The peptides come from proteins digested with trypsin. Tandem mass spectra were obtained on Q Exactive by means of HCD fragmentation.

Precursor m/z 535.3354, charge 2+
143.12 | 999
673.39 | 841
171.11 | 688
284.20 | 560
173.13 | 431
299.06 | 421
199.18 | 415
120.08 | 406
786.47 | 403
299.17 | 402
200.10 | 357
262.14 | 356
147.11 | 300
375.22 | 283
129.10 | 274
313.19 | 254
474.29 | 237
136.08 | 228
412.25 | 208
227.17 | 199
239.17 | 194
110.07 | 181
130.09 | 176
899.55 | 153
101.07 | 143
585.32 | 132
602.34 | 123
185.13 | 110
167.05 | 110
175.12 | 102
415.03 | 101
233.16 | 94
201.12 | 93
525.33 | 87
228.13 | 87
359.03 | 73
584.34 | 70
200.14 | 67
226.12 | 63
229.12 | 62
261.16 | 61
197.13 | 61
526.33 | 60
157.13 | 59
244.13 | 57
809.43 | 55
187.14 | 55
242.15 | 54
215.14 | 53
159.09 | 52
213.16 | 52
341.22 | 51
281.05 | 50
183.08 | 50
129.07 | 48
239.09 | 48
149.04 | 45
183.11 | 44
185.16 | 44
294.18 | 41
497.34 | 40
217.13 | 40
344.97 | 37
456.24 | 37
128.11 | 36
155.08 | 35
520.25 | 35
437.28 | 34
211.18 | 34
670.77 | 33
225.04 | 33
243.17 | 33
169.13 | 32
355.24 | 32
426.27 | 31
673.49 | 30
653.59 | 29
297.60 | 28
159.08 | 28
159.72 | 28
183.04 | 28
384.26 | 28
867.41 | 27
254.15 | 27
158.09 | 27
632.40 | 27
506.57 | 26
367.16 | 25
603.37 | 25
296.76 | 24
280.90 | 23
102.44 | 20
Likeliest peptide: GLLLAQVIDK
Confidence in the match: 0.99
Lower-ranked matches: none
Modifications: none | Molecular formula: C49H88N12O14 | Calculated monoisotopic mass: 1068.6543 Da | Mass error: +1.8 ppm | Share of listed intensity explained: 67% | Bond coverage: 8 of 9 | Precursor neutral mass: 1068.656 Da
Peaks accounted for: [(101.07, "imm. Q"), (129.10, "y1-H2O"), (130.09, "y1-NH3"), (143.12, "a2"), (147.11, "y1"), (157.13, "internal LA-CO"), (171.11, "b2"), (185.13, "internal LA"), (185.16, "internal VI-CO"), (199.18, "internal LL-CO"), (200.10, "internal AQ"), (200.14, "internal QV-CO"), (201.12, "internal ID-CO"), (213.16, "internal VI"), (227.17, "internal LL"), (228.13, "internal QV"), (229.12, "internal ID"), (244.13, "y2-H2O"), (262.14, "y2"), (284.20, "b3"), (299.17, "internal AQV"), (313.19, "internal LAQ"), (341.22, "internal QVI"), (375.22, "y3"), (412.25, "internal LAQV"), (426.27, "internal LLAQ"), (456.24, "internal QVID"), (474.29, "y4"), (526.33, "prec-H2O^2"), (584.34, "y5-H2O"), (585.32, "y5-NH3"), (602.34, "y5"), (673.39, "y6"), (786.47, "y7"), (899.55, "y8")]